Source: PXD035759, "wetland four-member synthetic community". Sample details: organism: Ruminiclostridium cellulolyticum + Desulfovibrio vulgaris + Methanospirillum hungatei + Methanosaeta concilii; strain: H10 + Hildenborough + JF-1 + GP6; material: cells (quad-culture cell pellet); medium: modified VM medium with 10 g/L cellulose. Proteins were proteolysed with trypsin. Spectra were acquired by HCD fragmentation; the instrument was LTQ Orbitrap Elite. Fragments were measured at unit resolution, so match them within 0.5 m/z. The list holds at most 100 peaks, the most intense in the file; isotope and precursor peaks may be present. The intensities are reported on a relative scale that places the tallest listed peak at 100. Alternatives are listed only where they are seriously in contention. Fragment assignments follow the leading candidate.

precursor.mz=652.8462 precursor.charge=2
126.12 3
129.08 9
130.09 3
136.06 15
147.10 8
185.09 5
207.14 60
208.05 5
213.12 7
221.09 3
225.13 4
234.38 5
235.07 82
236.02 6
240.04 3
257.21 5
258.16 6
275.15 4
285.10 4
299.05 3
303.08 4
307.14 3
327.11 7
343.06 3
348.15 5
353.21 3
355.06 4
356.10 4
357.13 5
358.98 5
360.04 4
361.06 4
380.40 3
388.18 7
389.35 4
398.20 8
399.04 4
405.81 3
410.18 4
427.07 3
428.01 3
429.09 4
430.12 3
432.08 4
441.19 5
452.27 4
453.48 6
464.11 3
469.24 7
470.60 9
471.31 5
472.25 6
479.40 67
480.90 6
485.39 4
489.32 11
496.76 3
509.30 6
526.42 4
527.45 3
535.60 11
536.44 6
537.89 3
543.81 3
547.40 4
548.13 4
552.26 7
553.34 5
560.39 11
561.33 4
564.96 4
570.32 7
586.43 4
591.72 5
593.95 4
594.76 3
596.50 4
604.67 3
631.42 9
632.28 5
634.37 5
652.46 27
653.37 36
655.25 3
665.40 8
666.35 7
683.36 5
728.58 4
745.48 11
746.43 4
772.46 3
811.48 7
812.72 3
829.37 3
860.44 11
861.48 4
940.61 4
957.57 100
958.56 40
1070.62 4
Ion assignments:
  129.08 y1-H2O
  136.06 immonium Y
  147.10 y1
  207.14 a2
  235.07 b2
  257.21 y2-H2O
  258.16 y2-NH3
  275.15 y2
  348.15 b3
  471.31 y4-H2O
  479.40 y9++
  489.32 y4
  560.39 y5 or b5
  631.42 y6
  632.28 y6 iso1
  745.48 y7
  746.43 y7 iso1
  860.44 y8
  861.48 y8 iso1
  957.57 y9
  958.56 y9 iso1
  1070.62 y10
Best match: AYIPDNAATLQK [0.99]
Modifications: none | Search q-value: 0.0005 | From protein: Uncharacterized protein (Ccel_3461, B8I286) | Residues: 26-37 | Protein's organism: Ruminiclostridium cellulolyticum | Neutral mass: 1303.678 Da | Cleavage: one end was not made by the enzyme